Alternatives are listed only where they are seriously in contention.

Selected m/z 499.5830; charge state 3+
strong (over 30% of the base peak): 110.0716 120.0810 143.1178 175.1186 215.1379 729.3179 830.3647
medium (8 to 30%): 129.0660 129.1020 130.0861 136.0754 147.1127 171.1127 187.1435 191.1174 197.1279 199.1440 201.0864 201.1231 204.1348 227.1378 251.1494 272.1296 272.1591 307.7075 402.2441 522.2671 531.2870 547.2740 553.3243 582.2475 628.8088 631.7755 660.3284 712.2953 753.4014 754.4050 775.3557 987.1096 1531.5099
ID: LHSPSLSDEENLR
How sure: near certain
Modified residues: none; Explained intensity: 20%; Backbone bonds with an ion: 7 of 12; Protein: 6-pyruvoyl tetrahydrobiopterin synthase (Pts, Q9R1Z7); Protein positions: 25-37; Neutral mass: 1495.727 Da
Fragment ions:
m/z 175.1186: y1
m/z 402.2441: y3
m/z 531.2870: y4
m/z 660.3284: y5
m/z 775.3557: y6
m/z 251.1494: b2
m/z 522.2671: b5
m/z 110.0716: imm(H)

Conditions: The sample was prepared from Mus musculus. Recorded for this sample: material: retina; genotype: wild type; health: healthy; time: postnatal day 38; setting: dark rearing to postnatal day 28, then cyclic light rearing for 9 days; sex: male. Protease used: trypsin. Instrument: Q Exactive, HCD.